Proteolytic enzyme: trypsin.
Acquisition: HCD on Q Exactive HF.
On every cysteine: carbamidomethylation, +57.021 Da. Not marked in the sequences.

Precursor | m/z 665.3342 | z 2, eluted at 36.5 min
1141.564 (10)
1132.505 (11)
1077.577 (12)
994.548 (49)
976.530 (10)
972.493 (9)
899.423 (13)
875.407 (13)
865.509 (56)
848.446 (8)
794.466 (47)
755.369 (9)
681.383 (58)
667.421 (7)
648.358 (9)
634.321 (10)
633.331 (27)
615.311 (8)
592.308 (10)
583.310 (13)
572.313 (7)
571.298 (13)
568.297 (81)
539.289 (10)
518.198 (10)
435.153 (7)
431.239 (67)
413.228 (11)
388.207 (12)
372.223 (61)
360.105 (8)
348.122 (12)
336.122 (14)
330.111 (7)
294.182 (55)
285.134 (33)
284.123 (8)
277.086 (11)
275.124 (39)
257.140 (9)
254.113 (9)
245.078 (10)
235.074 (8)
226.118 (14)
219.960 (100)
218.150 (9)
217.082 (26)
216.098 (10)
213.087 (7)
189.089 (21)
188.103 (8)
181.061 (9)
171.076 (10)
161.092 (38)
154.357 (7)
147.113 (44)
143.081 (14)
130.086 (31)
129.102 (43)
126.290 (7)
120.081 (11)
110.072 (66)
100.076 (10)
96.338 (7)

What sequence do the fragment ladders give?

Charge 2+ and m/z 665.3342 put the neutral mass of the precursor at 1328.654 Da.

The y ladder begins at 19.018 (water plus a proton) and is read from the C-terminus:
y1 147.113: +128.095 = K
y2 294.182: +147.069 = F
y3 431.239: +137.057 = H
y4 568.297: +137.058 = H
y5 681.383: +113.086 = L/I
y6 794.466: +113.083 = L/I
y7 865.509: +71.043 = A
y8 994.548: +129.039 = E
y9 1141.564: +147.016 = M(+15.99)
Remaining mass between the last y ion and MH+: 188.10 = a gap, perhaps S + T

From the N-terminus, the b series, with one proton (1.007) as its origin:
b2 189.089: +188.082 = a gap, perhaps G + M, or S + T
b3 336.122: +147.033 = M(+15.99)
b ion 899.423: +563.301 = a gap that this step does not resolve
Spacing between the final b ion and MH+ minus water: 412.23 = a gap that this step does not resolve

What the steps support is [gap 188.082]M(+15.99)EALLHHFK; they leave the rest open. Mass does not tell L from I, so L stands for either.

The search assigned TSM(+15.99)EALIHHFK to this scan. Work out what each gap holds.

TS accounts for the 188.082 gap (calc. 188.080).
Calculated mass 1328.655 Da; observed 1328.654 Da.

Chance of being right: 0.99
Peak assignments:
y1	147.113
y2	294.182
y3	431.239
y4	568.297
y5	681.383
y6	794.466
y7	865.509
y8	994.548
y9	1141.564
y9(2+)	571.298
b2	189.089
b3	336.122
b8	899.423
y1-H2O	129.102
y1-NH3	130.086
y3-H2O	413.228
y8-H2O	976.530
y9-CH4SO	1077.577
b2-H2O	171.076
b5-H2O	518.198
b9-CH4SO	972.493
a2	161.092
parent-CH4SO(2+)	633.331
internal-SM(+15.99)	235.074
internal-HF-CO	257.140
internal-HH	275.124
internal-M(+15.99)E	277.086
internal-HF	285.134
internal-M(+15.99)EA-H2O	330.111
internal-M(+15.99)EA	348.122
internal-IHH	388.207
internal-SM(+15.99)EA	435.153
imm(H)	110.072
imm(F)	120.081